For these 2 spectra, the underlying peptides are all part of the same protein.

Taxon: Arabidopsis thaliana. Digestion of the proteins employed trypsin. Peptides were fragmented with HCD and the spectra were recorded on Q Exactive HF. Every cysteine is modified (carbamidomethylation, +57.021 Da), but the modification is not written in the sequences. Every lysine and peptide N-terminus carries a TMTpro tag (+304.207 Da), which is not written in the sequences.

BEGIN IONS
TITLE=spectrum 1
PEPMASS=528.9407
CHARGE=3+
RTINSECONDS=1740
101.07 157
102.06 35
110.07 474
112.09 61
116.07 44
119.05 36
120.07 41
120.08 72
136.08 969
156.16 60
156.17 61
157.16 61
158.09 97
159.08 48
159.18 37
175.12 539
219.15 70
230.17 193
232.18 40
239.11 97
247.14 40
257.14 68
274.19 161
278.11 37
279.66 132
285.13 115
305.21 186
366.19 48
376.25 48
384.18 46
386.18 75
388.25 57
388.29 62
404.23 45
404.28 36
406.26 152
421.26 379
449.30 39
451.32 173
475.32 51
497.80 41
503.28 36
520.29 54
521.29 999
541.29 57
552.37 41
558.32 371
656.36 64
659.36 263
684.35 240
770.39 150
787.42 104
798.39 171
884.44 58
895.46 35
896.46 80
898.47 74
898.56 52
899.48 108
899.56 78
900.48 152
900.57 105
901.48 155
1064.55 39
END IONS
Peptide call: TDYNQTHFVR
Probability: 0.99
Could also be: -
Fragment annotation:
* 101.07 = immonium Q
* 110.07 = immonium H
* 112.09 = immonium R-NH3
* 120.08 = immonium F
* 136.08 = immonium Y
* 158.09 = y1-NH3
* 175.12 = y1
* 219.15 = int(FV-CO)
* 239.11 = int(TH)
* 247.14 = int(FV)
* 257.14 = int(HF-CO)
* 274.19 = y2
* 278.11 = int(YN)
* 279.66 = y4²⁺
* 285.13 = int(HF)
* 305.21 = tag ion
* 386.18 = int(THF)
* 404.23 = y3-NH3
* 406.26 = b1
* 421.26 = y3
* 503.28 = b2-H2O
* 521.29 = b2
* 541.29 = y4-NH3
* 558.32 = y4
* 656.36 = a3
* 659.36 = y5
* 684.35 = b3
* 770.39 = y6-NH3
* 787.42 = y6
* 798.39 = b4
* 884.44 = y7-NH3

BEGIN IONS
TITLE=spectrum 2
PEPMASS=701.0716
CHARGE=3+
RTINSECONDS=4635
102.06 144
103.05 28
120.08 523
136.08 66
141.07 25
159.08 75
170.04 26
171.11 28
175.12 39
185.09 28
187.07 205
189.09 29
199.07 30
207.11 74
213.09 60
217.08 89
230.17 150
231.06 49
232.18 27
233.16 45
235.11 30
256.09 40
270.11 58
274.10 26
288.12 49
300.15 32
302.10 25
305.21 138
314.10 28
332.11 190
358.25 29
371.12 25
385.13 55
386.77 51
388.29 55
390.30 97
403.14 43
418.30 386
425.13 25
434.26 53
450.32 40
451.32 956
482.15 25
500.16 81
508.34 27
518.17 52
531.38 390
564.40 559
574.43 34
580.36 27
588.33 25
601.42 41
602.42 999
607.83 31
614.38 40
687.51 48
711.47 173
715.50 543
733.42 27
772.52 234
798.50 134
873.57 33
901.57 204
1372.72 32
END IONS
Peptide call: LLAIGETDDASFIK
Probability: 0.99
Could also be: -
Fragment annotation:
* 102.06 = immonium E
* 120.08 = immonium F
* 141.07 = int(AS-H2O)
* 159.08 = int(AS)
* 171.11 = int(IG)
* 187.07 = int(GE)
* 189.09 = int(TD-CO)
* 199.07 = int(TD-H2O)
* 207.11 = int(SF-CO)
* 217.08 = int(TD)
* 231.06 = int(DD)
* 235.11 = int(SF)
* 256.09 = int(DAS-H2O)
* 270.11 = int(GET-H2O)
* 274.10 = int(DAS)
* 288.12 = int(GET)
* 300.15 = int(IGE)
* 302.10 = int(DDA)
* 305.21 = tag ion
* 314.10 = int(TDD-H2O)
* 332.11 = int(TDD)
* 390.30 = a1
* 403.14 = int(GETD)
* 418.30 = b1
* 451.32 = y1
* 531.38 = b2
* 564.40 = y2
* 574.43 = a3
* 602.42 = b3
* 687.51 = a4
* 711.47 = y3
* 715.50 = b4
* 772.52 = b5
* 798.50 = y4
* 873.57 = a6
* 901.57 = b6
* 1372.72 = b11-H2O

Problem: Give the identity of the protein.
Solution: Magnesium-protoporphyrin IX monomethyl ester [oxidative] cyclase, chloroplastic (CRD1, Q9M591).

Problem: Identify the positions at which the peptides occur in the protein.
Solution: TDYNQTHFVR (104-113), LLAIGETDDASFIK (356-369).

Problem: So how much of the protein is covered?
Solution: Of 409 residues, they cover 24 (6%).